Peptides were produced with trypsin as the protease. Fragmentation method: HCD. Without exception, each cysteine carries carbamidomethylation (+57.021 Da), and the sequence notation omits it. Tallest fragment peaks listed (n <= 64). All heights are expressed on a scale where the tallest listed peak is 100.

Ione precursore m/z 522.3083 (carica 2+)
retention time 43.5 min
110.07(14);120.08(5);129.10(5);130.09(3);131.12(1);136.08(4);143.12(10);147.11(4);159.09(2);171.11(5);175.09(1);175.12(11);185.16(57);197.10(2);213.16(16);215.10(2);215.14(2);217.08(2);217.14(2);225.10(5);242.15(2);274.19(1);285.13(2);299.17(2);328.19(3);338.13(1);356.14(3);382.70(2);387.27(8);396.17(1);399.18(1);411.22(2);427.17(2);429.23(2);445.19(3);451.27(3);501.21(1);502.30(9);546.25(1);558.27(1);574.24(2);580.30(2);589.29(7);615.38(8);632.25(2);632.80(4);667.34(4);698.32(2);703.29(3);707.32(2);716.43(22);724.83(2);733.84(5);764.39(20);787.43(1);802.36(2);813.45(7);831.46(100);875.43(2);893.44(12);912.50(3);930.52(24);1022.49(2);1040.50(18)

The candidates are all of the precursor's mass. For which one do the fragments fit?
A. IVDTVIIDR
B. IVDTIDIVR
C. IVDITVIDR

B, that is, IVDTIDIVR.

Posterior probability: 99%
Fragment annotation: 175.12 = y1; 185.16 = a2; 213.16 = b2; 215.10 = int. VD; 215.14 = int. TI; 217.08 = int. DT; 274.19 = y2; 328.19 = b3; 387.27 = y3; 411.22 = b4-H2O; 429.23 = b4; 445.19 = int. DTID; 502.30 = y4; 615.38 = y5; 716.43 = y6; 813.45 = y7-H2O; 831.46 = y7; 930.52 = y8
Probable second peptide in the scan: VAMSHFEPSEYIR, charge 3, m/z 522.58; its peaks: 171.11 = b2; 451.27 = y3; 580.30 = y4; 667.34 = y5; 764.39 = y6; 802.36 = b7; 893.44 = y7; 1040.50 = y8